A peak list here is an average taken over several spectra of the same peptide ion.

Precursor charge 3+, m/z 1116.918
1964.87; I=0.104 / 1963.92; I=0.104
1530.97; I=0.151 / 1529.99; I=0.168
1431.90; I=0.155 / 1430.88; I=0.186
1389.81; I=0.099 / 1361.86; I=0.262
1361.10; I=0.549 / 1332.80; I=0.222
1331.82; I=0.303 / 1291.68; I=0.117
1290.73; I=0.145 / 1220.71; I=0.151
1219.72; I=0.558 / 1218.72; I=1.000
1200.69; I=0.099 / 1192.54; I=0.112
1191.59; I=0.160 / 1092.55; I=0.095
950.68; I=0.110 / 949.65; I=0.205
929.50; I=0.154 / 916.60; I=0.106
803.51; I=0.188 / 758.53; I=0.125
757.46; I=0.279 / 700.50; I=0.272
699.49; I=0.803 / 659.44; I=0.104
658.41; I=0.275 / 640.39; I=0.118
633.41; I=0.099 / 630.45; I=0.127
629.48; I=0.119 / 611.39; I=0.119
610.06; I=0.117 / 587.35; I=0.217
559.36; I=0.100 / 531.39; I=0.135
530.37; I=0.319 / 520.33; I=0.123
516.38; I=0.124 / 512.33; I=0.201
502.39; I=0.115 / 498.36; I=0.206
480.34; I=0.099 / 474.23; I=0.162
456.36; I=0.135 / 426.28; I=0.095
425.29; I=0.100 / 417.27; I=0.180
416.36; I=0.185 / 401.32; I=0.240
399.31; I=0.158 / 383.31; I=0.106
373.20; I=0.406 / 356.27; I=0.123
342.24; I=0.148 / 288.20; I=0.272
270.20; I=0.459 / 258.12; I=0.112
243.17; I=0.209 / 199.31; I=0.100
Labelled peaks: 270.20 b3-H2O+, 288.20 b3+, 342.24 y3-NH3+, 383.31 b4-H2O+, 399.31 y4-NH3+, 401.32 b4+, 416.36 y4+, 502.39 a5+, 512.33 b5-H2O+, 530.37 b5+, 531.39 y5+, 610.06 y12++, 611.39 b6-H2O+, 629.48 b6+, 699.49 y7+, 700.50 y7+ M+1, 949.65 y9+, 950.68 y9+ M+1, 1191.59 b23-H2O++, 1200.69 b23++ or y12-H2O+, 1218.72 y12+, 1219.72 y12+ M+1, 1331.82 y13+, 1332.80 y13+ M+1, 1361.10 y26++, 1430.88 y14+, 1431.90 y14+ M+1, 1529.99 y15+, 1530.97 y15+ M+1
Putative peptide: SSLIEVPC[+57.0215]DTLAVGDYVVVLPGDHIPADGIVK, probability 0.90
Theoretical neutral mass: 3347.7323 Da

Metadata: Sample origin: Zea mays. Tandem mass spectra were obtained by HCD. Fragment m/z values are accurate only to about 0.5.